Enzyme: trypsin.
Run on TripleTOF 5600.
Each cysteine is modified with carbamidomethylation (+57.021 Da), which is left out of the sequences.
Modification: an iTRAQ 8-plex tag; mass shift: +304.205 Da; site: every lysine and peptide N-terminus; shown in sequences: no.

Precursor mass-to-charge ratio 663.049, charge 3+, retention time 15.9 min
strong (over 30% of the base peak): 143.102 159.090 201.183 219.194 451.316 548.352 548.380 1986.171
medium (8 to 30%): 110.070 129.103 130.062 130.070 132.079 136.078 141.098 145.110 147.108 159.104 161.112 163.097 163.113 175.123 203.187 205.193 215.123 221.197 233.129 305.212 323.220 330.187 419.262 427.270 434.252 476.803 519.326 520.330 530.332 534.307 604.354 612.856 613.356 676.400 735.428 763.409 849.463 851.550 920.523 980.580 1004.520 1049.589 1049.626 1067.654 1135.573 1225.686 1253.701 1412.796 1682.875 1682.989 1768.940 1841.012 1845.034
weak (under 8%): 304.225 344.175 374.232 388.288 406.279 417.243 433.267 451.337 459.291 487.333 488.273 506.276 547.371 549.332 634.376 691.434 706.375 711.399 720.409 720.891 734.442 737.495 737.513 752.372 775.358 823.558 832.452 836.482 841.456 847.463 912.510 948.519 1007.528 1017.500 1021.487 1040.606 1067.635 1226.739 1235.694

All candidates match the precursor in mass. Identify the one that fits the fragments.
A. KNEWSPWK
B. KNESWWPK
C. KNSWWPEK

The answer is B, KNESWWPK.

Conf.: very strong
Peak annotations:
| m/z | ion |
|---|---|
| 159.090 | imm. W |
| 305.212 | whole tag |
| 451.316 | y1 |
| 534.307 | b4²⁺ |
| 548.380 | y2 |
| 711.399 | b6-H2O²⁺ |
| 720.409 | b6²⁺ |
| 734.442 | y3 |
| 737.513 | b1 |
| 823.558 | a2 |
| 851.550 | b2 |
| 920.523 | y4 |
| 980.580 | b3 |
| 1049.626 | b4-H2O |
| 1067.635 | b4 |
| 1235.694 | b5-H2O |
| 1253.701 | b5 |